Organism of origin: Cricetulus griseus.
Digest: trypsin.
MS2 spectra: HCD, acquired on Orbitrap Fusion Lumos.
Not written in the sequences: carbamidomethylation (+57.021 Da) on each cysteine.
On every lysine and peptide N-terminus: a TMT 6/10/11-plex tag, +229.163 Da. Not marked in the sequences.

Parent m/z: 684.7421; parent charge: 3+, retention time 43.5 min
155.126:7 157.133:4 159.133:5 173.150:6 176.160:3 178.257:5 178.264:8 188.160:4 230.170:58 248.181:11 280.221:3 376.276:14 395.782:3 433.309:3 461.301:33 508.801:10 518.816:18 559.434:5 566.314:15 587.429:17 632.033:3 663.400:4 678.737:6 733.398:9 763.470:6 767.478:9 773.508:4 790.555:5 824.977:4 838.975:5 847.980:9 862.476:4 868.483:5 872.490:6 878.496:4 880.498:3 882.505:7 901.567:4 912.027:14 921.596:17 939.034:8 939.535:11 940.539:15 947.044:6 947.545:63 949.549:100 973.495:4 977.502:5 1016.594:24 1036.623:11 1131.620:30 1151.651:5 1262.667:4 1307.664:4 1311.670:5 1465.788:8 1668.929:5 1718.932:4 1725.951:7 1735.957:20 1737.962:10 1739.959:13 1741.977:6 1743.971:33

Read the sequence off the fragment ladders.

From precursor m/z 684.7421 and charge 3+, the neutral mass comes to 2051.204 Da.

y series, C-terminal end first, starting from the mass of water plus a proton (19.018):
y1 376.276: +357.258 = K(+229.16)
y3 790.555: +414.279 = a gap that could be G + K(+229.16)
y4 921.596: +131.041 = M
y5 1036.623: +115.027 = D
y6 1151.651: +115.028 = D
y8 1465.788: +314.137 = a gap that could be Q + W
Intact peptide (MH+) less the final y ion: 586.42 = K(+229.16) with the terminal +229.16

b-ion ladder, read starting at the N-terminus, from a single proton (1.007):
b1 587.429: +586.422 = K(+229.16) with the terminal +229.16
b2 773.508: +186.079 = W
b3 901.567: +128.059 = Q
b4 1016.594: +115.027 = D
b5 1131.620: +115.026 = D
b6 1262.667: +131.047 = M
The whole peptide (MH+ - H2O) lies 771.53 above the last b ion, matching a gap of unknown composition

Sequence with mass gaps: KWQDDM[414.279]K.

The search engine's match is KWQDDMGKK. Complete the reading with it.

The gap of 414.279 is GK(tmt), calculated 414.279.
The peptide's calculated mass is 2051.201 Da.

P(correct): 99%
Ion assignments:
tag ion 230.170
y4^2 461.301
b5 1131.620
b4 1016.594
y5^2 518.816
y4 921.596
b1 587.429
b5^2 566.314
y1 376.276
y5 1036.623
b4^2 508.801
y8^2 733.398
y8 1465.788
p-H2O^3 678.737
y3 790.555
a1 559.434
b8^2 838.975
y6 1151.651
b2 773.508
b3 901.567
b6 1262.667
y3^2 395.782